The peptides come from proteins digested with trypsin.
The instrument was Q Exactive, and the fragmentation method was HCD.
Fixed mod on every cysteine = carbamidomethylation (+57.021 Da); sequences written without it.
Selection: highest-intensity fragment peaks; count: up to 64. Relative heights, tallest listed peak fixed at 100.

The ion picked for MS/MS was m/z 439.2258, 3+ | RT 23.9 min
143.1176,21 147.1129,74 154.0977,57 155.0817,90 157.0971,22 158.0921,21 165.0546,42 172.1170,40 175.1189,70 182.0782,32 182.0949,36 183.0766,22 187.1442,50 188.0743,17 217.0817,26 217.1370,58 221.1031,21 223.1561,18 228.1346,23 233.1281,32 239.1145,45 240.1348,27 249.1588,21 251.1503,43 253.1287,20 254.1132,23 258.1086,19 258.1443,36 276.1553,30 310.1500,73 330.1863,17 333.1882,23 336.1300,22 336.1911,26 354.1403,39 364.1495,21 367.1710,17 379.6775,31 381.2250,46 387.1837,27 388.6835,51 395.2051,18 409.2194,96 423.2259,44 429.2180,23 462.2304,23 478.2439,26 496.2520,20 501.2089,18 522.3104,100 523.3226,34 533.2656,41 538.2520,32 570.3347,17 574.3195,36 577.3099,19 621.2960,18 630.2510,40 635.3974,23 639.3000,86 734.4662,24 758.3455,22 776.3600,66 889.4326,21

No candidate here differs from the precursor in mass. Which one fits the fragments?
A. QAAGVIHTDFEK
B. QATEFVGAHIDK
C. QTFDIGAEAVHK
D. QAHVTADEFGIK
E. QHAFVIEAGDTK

Answer A: QAAGVIHTDFEK. Matches among the b and y ions: 7 for A, 1 for B, 1 for C, 1 for D and 2 for E.

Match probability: 99%
Fragment ions: 147.1129 [y1] | 276.1553 [y2] | 423.2259 [y3] | 538.2520 [y4] | 639.3000 [y5] | 776.3600 [y6] | 388.6835 [y6^2+] | 258.1443 [y2-H2O] | 758.3455 [y6-H2O] | 379.6775 [y6-H2O^2+] | 182.0949 [b2-H2O] | 183.0766 [b2-NH3] | 253.1287 [b3-H2O] | 254.1132 [b3-NH3] | 310.1500 [b4-H2O] | 409.2194 [b5-H2O] | 330.1863 [b7-H2O^2+] | 228.1346 [internal-AGV] | 336.1300 [internal-HTD-H2O] | 354.1403 [internal-HTD] | 364.1495 [internal-TDF] | 501.2089 [internal-HTDF]